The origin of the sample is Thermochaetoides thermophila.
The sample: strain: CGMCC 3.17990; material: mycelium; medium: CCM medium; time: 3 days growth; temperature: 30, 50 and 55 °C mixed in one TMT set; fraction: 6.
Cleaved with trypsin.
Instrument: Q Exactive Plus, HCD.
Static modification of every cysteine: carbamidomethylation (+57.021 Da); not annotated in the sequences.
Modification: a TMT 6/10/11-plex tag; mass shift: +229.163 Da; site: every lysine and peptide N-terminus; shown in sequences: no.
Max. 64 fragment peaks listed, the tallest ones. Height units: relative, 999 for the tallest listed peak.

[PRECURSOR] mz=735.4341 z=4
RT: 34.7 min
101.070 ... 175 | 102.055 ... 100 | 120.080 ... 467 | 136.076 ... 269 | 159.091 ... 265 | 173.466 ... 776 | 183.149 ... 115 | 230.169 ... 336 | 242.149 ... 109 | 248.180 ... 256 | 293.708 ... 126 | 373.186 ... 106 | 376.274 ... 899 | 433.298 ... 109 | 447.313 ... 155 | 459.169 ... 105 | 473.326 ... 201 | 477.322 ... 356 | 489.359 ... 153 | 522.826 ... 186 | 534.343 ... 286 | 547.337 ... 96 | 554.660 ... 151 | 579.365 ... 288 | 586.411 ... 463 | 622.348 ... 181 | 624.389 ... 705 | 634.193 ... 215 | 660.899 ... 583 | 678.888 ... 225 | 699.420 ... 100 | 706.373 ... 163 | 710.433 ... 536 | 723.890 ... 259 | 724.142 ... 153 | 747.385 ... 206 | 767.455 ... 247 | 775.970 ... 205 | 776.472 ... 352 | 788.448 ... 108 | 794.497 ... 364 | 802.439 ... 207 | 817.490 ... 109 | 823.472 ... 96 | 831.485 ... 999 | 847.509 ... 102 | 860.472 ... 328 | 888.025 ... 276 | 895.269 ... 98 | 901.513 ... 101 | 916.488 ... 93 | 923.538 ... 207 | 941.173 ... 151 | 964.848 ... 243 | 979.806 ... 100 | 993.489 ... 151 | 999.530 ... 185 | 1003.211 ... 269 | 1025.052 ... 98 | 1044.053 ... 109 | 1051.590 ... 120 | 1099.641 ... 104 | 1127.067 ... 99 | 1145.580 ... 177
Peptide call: KTQLDIYVNQLLQEGIFTK - confident
Monoisotopic mass: 2937.7148 Da
Error: -2.5 ppm
Marked peaks: 101.070 is Q immonium, 102.055 is E immonium, 120.080 is F immonium, 136.076 is Y immonium, 230.169 is whole tag, 242.149 is int. QL, 376.274 is y(1), 477.322 is y(2), 522.826 is b(5)++, 579.365 is b(6)++, 624.389 is y(3), 660.899 is b(7)++, 710.433 is b(8)++, 767.455 is b(9)++, 794.497 is y(5), 831.485 is b(10)++, 888.025 is b(11)++, 923.538 is y(6), 1051.590 is y(7)